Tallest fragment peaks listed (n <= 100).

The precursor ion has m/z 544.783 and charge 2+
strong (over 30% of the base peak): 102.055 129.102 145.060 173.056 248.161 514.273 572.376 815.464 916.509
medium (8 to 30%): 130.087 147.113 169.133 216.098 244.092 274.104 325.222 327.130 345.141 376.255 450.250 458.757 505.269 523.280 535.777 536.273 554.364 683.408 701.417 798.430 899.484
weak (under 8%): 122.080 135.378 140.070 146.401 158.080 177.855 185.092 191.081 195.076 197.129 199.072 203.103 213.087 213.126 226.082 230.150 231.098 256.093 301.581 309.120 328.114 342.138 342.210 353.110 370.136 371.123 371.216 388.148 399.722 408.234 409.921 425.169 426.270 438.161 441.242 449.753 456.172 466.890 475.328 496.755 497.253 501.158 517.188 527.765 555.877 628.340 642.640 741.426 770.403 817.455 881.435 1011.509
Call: [Carbamyl]-ETNEPVKTK
How sure: high, 99%
Calculated monoisotopic mass: 1087.5510 Da; Matched intensity: 80%; Protein's organism: Homo sapiens; Measured neutral mass: 1087.551 Da; Order taken from the database: none
Explained peaks: {"102.055": "immonium E", "129.102": "y1-H2O", "130.087": "y1-NH3", "145.060": "a1", "147.113": "y1", "169.133": "internal PV-CO", "173.056": "b1", "197.129": "internal PV", "216.098": "internal TN", "226.082": "internal NE-H2O", "230.150": "y2-H2O", "244.092": "internal NE", "248.161": "y2", "256.093": "b2-H2O", "274.104": "b2", "325.222": "internal PVK", "327.130": "internal TNE-H2O", "342.210": "y6-H2O(2+)", "345.141": "internal TNE", "370.136": "b3-H2O", "371.123": "b3-NH3", "376.255": "y3", "388.148": "b3", "399.722": "y7-NH3(2+)", "408.234": "y7(2+)", "426.270": "internal PVKT", "449.753": "y8-H2O(2+)", "450.250": "y8-NH3(2+)", "458.757": "y8(2+)", "475.328": "y4", "517.188": "b4", "535.777": "parent-H2O(2+)", "536.273": "parent-NH3(2+)", "554.364": "y5-H2O", "572.376": "y5", "683.408": "y6-H2O", "701.417": "y6", "798.430": "y7-NH3", "815.464": "y7", "899.484": "y8-NH3", "916.509": "y8"}

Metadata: The sample material stems from Homo sapiens. The sample: extract: whole proteome; method: triplex SILAC (light/medium/heavy), basic reversed-phase fractionation, Q Exactive; silac mix: light DMSO, medium lenalidomide 1 uM, heavy lenalidomide 10 uM; fraction: 01. Proteins were cut into peptides with trypsin. Dissociation method: HCD.